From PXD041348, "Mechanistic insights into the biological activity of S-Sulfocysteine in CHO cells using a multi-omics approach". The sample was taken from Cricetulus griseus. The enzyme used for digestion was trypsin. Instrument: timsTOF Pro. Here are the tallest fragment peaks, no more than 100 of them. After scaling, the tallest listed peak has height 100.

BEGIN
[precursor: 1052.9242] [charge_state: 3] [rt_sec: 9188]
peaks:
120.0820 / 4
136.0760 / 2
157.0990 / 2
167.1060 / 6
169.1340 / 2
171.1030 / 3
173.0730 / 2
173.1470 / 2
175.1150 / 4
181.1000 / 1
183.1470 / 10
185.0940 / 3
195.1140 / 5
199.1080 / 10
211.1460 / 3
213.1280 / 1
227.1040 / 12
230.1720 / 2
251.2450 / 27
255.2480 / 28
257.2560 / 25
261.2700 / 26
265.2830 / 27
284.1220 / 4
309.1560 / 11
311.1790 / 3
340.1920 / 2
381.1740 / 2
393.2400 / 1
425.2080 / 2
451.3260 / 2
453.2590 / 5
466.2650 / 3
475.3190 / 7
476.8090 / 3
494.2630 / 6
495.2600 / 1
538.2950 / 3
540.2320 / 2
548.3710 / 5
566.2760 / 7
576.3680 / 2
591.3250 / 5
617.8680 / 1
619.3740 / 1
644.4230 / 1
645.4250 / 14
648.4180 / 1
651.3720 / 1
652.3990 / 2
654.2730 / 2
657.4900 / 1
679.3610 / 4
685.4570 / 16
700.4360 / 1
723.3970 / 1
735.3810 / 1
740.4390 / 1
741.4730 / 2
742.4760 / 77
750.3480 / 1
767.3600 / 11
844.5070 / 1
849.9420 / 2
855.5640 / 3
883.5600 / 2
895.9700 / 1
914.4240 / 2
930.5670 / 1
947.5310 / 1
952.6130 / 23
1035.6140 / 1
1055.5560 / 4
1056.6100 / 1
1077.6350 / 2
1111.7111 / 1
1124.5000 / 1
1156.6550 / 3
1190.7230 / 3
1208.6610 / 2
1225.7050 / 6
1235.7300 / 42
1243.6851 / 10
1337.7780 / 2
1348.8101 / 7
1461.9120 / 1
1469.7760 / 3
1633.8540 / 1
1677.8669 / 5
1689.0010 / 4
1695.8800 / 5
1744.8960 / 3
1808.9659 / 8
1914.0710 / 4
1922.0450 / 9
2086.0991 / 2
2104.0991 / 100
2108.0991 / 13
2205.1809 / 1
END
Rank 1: [TMTpro]-GIPLPTGDTSPEPELLPGEPLPPPK[TMTpro]
Conf.: 99%
Also possible: n/a
Formula: C133[13C]14H236N28[15N]4O43 | Monoisotopic mass: 3155.7615 Da | Explained intensity: 38% | Bonds covered: 15 of 24 | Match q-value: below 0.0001 | Protein: Eukaryotic translation initiation factor 3 subunit G (Eif3g, G3H6E1) | Species: Cricetulus griseus | Order not shown by the fragments: G1-I2, P3-L4, P5-T6, G7-T9, P11-E12, P13-E14, P17-E19
Fragment matches:
mz,ion
284.1220,internal PGE
381.1740,internal PGEP
451.3260,y1
466.2650,internal PLPTG
475.3190,b2
476.8090,y6++
494.2630,internal PGEPL
548.3710,y2
645.4250,y3
685.4570,b4
742.4760,y4
844.5070,y13++
855.5640,y5
883.5600,b6
952.6130,y6
1156.6550,b9
1235.7300,y9
1243.6851,b10
1348.8101,y10
1461.9120,y11
1469.7760,b12
1677.8669,b14-H2O
1695.8800,b14
1808.9659,b15
1914.0710,y15
1922.0450,b16
2205.1809,b19